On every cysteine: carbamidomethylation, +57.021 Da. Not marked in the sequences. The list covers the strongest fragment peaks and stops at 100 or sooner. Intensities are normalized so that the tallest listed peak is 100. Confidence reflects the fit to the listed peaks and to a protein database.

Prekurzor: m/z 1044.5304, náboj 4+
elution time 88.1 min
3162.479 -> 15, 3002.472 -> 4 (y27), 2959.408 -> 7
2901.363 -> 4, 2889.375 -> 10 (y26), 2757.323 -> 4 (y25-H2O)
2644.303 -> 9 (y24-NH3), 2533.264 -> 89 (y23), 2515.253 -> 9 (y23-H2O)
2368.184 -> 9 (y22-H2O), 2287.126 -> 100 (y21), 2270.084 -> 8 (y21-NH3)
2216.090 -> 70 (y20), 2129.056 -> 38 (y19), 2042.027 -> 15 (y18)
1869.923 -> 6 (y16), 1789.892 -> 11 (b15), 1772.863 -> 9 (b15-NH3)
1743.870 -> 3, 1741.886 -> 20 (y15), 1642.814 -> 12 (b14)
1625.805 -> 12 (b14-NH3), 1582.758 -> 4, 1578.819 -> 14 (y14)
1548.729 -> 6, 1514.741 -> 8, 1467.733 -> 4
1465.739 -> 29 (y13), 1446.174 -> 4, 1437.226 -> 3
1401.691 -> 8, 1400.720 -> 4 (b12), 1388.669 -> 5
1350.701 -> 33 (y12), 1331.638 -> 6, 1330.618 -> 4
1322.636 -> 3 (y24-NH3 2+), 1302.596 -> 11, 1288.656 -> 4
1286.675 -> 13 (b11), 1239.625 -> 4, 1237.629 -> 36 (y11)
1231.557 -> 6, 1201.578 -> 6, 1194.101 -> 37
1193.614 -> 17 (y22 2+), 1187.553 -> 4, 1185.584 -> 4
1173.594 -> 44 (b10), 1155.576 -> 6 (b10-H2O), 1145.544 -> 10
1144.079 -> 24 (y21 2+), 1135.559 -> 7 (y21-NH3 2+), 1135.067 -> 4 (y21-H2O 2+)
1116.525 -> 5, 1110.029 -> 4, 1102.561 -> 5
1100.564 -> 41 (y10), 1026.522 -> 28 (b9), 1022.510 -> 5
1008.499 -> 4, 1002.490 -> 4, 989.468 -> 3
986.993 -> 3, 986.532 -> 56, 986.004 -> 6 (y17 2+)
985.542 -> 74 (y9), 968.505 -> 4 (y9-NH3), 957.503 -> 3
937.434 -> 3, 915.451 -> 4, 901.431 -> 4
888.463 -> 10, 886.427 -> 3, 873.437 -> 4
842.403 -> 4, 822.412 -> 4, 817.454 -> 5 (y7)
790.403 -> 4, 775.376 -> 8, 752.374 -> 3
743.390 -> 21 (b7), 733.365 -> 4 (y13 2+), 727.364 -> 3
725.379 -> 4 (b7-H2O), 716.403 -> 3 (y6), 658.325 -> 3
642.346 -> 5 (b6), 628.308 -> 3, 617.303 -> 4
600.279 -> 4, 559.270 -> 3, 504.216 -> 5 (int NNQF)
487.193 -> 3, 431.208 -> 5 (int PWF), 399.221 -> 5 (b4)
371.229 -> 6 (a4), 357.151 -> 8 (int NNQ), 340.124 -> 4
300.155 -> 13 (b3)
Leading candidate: IADVKDTPWFINNQFVASSATQYIDLHDPATNNLVTR - very strong, 99%
Modifications: none | Elemental formula: C187H284N50O59 | Theoretical neutral mass: 4174.0760 Da | Mass error: +4.0 ppm | Share of listed intensity explained: 73% | Protein: methylmalonate-semialdehyde dehydrogenase (CoA acylating) (SMACR_04851, A0A8S8ZY10) | Taxon: Sordaria macrospora | Measured neutral mass: 4174.092 Da | Order not shown by the fragments: I1-D3, K5-D6, P8-W9, N13-Q14, P29-A30, N32-R37

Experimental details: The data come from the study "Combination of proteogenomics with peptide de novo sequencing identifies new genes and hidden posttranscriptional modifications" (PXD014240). Organism(s): Sordaria macrospora. Recorded for this sample: strain: R19027 (wild type); genotype: wild type; genome: PRJNA391581; material: mycelium; time: 7 days; medium: BMM liquid medium; method: trypsin digestion, pH 8. Enzymatic digestion was performed using trypsin.